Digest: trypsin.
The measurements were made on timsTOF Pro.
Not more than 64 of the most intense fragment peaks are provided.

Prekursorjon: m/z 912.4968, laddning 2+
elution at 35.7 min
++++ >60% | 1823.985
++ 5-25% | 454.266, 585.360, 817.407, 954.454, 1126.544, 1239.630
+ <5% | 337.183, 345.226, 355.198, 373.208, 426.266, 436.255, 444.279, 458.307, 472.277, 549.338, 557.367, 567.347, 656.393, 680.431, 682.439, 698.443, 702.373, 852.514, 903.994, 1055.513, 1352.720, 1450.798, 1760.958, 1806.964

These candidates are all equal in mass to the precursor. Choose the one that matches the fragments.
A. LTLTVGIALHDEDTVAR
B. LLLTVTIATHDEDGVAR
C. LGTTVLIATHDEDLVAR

The answer is C, LGTTVLIATHDEDLVAR. In terms of matched b and y ions, the counts are 6 for A, 1 for B and 13 for C.

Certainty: 0.99
Fragment assignments:
y3: 345.23
b4-H2O: 355.20
b4: 373.21
a5: 444.28
b5-H2O: 454.27
y4: 458.31
b5: 472.28
a6: 557.37
b6-H2O: 567.35
b6: 585.36
b7-H2O: 680.43
b7: 698.44
y6: 702.37
y7: 817.41
b9-H2O: 852.51
p-NH3++: 903.99
y8: 954.45
y9: 1055.51
y10: 1126.54
y11: 1239.63
y12: 1352.72
p: 1823.99